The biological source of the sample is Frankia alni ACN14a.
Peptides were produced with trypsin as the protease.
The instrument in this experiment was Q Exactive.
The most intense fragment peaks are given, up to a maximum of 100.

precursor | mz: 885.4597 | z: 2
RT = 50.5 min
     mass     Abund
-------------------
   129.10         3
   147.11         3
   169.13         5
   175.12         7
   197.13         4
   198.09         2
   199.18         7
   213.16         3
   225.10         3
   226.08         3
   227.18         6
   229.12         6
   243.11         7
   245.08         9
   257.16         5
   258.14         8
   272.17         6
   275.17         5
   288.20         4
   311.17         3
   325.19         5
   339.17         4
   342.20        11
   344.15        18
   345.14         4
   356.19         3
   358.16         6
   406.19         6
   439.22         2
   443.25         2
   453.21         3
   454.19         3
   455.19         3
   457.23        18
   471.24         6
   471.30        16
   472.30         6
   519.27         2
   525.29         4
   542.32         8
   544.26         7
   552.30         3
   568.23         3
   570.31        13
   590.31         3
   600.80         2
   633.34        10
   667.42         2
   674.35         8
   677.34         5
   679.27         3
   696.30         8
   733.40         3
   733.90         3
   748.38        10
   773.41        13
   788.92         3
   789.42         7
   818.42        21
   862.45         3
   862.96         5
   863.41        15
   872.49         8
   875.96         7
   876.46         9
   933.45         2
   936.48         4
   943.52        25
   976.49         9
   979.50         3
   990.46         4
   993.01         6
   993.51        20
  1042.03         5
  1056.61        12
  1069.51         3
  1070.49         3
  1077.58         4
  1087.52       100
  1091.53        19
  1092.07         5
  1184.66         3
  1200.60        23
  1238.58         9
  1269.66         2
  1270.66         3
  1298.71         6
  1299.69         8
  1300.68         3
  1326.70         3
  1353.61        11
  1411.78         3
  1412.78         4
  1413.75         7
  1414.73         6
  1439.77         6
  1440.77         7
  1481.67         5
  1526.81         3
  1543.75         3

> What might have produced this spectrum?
{"LLDEVLPGDGQPTYPR": "confident"}

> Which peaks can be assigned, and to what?
y1 = 175.12, y2 = 272.17, y5 = 633.34, y7 = 818.42, y8 = 933.45, y9 = 990.46, y10 = 1087.52, y10 2+ = 544.26, y11 = 1200.60, y11 2+ = 600.80, y14 = 1543.75, b2 = 227.18, b3 = 342.20, b5 = 570.31, y10-H2O = 1069.51, y10-NH3 = 1070.49, b5-H2O = 552.30, a2 = 199.18, a5 = 542.32, prec-H2O 2+ = 876.46, internal DEV = 344.15, internal LDE = 358.16, internal PGDGQ = 455.19, internal LDEV = 457.23
Probably co-isolated: QNLDNQIAVVQEEIR [z=2] - b2 = 243.11, y2 = 288.20, b3 = 356.19, y5 = 674.35, y6 = 773.41, y7 = 872.49, y8 = 943.52, y9 = 1056.61, y10 = 1184.66, y11 = 1298.71, y13 = 1526.81